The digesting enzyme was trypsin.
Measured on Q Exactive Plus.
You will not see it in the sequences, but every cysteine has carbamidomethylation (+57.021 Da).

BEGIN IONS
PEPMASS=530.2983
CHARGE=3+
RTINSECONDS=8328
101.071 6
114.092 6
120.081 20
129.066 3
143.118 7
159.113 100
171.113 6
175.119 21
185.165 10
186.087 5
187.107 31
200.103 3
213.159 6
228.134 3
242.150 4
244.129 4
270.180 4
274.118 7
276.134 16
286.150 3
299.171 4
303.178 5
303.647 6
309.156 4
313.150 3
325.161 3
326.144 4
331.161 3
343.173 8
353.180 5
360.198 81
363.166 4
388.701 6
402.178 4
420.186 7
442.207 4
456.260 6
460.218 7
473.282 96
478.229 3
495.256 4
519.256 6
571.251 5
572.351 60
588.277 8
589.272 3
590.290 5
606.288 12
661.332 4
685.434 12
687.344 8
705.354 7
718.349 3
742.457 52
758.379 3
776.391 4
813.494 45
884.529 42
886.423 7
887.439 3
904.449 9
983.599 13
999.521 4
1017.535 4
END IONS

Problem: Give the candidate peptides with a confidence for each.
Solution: SVGSFQVAAGLVLGQR
Confidence: 99%

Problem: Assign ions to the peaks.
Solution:
175.119,y1
303.178,y2
360.198,y3
473.282,y4
572.351,y5
685.434,y6
742.457,y7
813.494,y8
884.529,y9
983.599,y10
187.107,b2
244.129,b3
331.161,b4
478.229,b5
606.288,b6
705.354,b7
776.391,b8
904.449,b10
1017.535,b11
286.150,y2-NH3
343.173,y3-NH3
456.260,y4-NH3
313.150,b4-H2O
460.218,b5-H2O
588.277,b6-H2O
687.344,b7-H2O
758.379,b8-H2O
999.521,b11-H2O
159.113,a2
129.066,int(AG)
143.118,int(VA-CO)
171.113,int(VA)
185.165,int(LV-CO)
186.087,int(GQ)
200.103,int(AAG)
213.159,int(LV)
228.134,int(QV)
242.150,int(VAA)
270.180,int(GLV)
276.134,int(FQ)
299.171,int(QVA)
363.166,int(SFQ)
420.186,int(GSFQ)
101.071,Imm-Q
120.081,Imm-F

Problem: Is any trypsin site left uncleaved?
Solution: None.

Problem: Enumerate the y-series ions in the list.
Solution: y1, y2, y3, y4, y5, y6, y7, y8, y9 and y10.

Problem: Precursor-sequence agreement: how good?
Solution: The error is -0.1 ppm relative to the theoretical m/z of 530.2984.